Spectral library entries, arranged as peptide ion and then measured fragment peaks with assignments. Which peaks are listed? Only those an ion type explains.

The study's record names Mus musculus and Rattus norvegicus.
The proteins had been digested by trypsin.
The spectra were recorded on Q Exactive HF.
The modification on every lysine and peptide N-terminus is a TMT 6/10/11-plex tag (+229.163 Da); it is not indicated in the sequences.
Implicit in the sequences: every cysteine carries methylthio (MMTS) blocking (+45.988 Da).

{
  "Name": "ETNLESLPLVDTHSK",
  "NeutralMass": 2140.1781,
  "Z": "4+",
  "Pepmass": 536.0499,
  "moz": [110.071,183.148,185.164,187.106,189.086,199.070,211.143,213.158,215.101,215.138,217.081,225.097,230.169,239.112,243.132,291.679,300.685,310.210,331.216,342.203,351.208,359.210,375.884,376.273,399.716,408.720,425.237,432.263,442.247,445.296,449.250,458.256,460.257,463.305,505.793,514.797,546.305,554.318,556.290,563.324,574.300,582.354,600.363,619.864,659.389,663.340,663.382,687.383,701.410,788.435,816.431,875.463,885.446,903.457,915.497,1016.538,1125.642],
  "intensity": [26,42,7,2,3,8,32,2,3,3,4,4,50,6,2,6,11,5,11,3,11,21,8,26,3,10,14,6,9,4,2,26,24,60,2,13,18,10,5,79,100,3,23,5,16,2,10,41,18,2,41,2,33,25,9,3,4],
  "label": ["imm(H)","int. LP-CO","int. LV-CO","int. VD-CO","int. ES-CO","int. ES-H2O","int. LP","int. LV","int. VD","int. LE-CO","int. ES","int. HS","cleaved tag","int. TH","int. LE","y3-H2O++","y3++","int. PLV","a1+","y4-H2O++","y4++","b1+","y8+++","y1+","y5-H2O++","y5++","int. PLVD","a2+","b2-H2O+","y2-H2O+","y6-H2O++","y6++","b2+","y2+","y7-H2O++","y7++","a3+","y8-H2O++","b3-H2O+","y8++","b3+","y3-H2O+","y3+","y9++","a4+","int. PLVDTH","y10++","b4+","y4+","a5+","b5+","a6+","b6-H2O+","b6+","y6+","b7+","y8+"]
}
Match confidence: 99%